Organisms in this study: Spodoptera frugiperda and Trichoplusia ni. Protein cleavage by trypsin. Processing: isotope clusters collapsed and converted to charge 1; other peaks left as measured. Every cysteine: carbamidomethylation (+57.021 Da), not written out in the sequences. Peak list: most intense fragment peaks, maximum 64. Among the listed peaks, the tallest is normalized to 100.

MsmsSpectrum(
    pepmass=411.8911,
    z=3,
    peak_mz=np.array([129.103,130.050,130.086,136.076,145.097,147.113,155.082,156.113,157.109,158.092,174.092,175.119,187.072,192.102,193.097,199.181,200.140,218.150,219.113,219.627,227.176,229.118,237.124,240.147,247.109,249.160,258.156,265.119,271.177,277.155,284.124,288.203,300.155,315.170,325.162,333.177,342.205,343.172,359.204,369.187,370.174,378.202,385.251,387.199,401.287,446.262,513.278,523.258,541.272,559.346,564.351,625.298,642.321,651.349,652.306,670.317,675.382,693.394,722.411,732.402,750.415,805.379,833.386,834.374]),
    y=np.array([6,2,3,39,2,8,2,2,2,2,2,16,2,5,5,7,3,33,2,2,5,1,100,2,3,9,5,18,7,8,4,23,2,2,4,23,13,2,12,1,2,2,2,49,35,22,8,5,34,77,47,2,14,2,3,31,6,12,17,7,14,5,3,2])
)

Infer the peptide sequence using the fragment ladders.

The 3+ precursor ion, m/z 411.8911, has neutral mass 1232.651 Da.

y ions: C-terminus first, starting mass water plus a proton (19.018):
y1 175.119: +156.101 = R
y2 288.203: +113.084 = L/I
y3 401.287: +113.084 = L/I
y4 564.351: +163.064 = Y
y5 693.394: +129.043 = E
y6 750.415: +57.021 = G
Taking the last y ion from MH+ leaves 483.24 = a gap (residues unknown)

b ions in order from the N-terminus, measured from a proton (1.007):
b2 258.156: +257.149 = possibly E + K, or R + T
b3 387.199: +129.043 = E
b5 541.272: +154.073 = possibly G + P
b6 670.317: +129.045 = E
b7 833.386: +163.069 = Y
MH+ minus water minus the last b ion: 382.26 = a gap (residues unknown)

Joining the ladders at b 387.199 and y 750.415: 97.05 = P

Partial sequence: [gap 257.149]EPGEYLLR. Read L as L or I.

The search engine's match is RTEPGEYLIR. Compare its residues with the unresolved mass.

RT weighs 257.149, for the gap of 257.149.
Peptide mass: 1232.651 Da (calculated).

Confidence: confident
Fragment ions: {"136.076": "imm(Y)", "155.082": "int PG", "157.109": "y1-H2O", "158.092": "y1-NH3", "175.119": "y1", "187.072": "int GE", "199.181": "int LI-CO", "227.176": "int LI", "240.147": "b2-H2O", "249.160": "int YL-CO", "258.156": "b2", "271.177": "y2-NH3", "277.155": "int YL", "284.124": "int EPG", "288.203": "y2", "359.204": "a3", "369.187": "b3-H2O", "370.174": "b3-NH3", "387.199": "b3", "401.287": "y3", "513.278": "a5", "523.258": "b5-H2O", "541.272": "b5", "564.351": "y4", "642.321": "a6", "652.306": "b6-H2O", "670.317": "b6", "675.382": "y5-H2O", "693.394": "y5", "732.402": "y6-H2O", "750.415": "y6", "805.379": "a7", "833.386": "b7"}